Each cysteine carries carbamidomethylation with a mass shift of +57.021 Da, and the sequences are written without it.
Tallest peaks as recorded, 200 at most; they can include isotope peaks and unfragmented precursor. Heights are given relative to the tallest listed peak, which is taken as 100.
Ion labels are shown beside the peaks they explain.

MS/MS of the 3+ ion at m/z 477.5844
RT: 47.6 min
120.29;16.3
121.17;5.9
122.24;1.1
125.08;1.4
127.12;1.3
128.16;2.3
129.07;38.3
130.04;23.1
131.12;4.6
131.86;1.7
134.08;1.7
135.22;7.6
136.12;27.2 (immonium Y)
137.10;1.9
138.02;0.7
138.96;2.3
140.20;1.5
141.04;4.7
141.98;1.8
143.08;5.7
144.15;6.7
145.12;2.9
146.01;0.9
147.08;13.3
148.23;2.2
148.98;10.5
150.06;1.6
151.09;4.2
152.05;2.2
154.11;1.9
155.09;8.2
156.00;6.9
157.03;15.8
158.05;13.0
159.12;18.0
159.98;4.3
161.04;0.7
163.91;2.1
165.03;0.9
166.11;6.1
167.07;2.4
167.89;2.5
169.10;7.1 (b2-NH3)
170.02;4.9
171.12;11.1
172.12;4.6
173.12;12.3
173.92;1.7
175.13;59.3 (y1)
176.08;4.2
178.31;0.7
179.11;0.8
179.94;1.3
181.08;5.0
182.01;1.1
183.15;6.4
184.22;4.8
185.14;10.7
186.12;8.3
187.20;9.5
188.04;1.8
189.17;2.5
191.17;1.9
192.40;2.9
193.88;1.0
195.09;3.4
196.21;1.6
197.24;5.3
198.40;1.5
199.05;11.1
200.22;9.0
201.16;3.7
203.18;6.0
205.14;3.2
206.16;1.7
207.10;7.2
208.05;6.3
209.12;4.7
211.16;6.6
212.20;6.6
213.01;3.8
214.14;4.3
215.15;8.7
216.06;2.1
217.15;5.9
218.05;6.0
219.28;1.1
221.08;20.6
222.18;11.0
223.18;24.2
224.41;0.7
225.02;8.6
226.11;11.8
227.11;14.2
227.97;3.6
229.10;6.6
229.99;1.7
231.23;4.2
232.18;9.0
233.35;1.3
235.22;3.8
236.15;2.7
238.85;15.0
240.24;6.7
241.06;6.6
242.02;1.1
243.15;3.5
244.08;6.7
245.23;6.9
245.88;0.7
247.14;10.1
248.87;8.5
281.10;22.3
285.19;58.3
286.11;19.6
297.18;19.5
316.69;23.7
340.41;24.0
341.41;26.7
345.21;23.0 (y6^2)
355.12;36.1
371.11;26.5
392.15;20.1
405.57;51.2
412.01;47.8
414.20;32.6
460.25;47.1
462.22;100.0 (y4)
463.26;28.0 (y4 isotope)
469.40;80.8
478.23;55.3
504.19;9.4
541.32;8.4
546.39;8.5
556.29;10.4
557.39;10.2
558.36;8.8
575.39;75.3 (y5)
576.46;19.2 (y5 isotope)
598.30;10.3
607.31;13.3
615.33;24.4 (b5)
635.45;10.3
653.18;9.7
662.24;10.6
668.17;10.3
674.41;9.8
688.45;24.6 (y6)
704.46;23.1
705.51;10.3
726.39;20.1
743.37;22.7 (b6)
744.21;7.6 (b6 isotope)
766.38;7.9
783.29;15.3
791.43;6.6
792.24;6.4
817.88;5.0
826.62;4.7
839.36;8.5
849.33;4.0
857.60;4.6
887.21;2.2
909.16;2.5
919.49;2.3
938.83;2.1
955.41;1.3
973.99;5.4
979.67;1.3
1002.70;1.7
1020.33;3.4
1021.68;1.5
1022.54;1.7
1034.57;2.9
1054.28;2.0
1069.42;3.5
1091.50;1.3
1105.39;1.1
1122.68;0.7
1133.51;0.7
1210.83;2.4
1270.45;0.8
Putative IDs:
#1 QGHEYQLLSSLR - very strong
Mass error: -0.0 ppm; Bond coverage: 5 of 11; From protein: Transcriptional regulator, XRE family (MSMEI_6103, I7GG98); Taxon: Mycolicibacterium smegmatis; Residues the ladder does not order: Q1-Y5, S9-L11

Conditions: Derived from Mycolicibacterium smegmatis. Conditions of this sample: material: whole cells; medium: Middlebrook 7H9; time: mid-exponential phase (OD600 0.8); genotype: nagA deletion mutant. Digestion enzyme: trypsin. Instrument for these spectra: Orbitrap Fusion. Fragment m/z values are accurate only to about 0.5.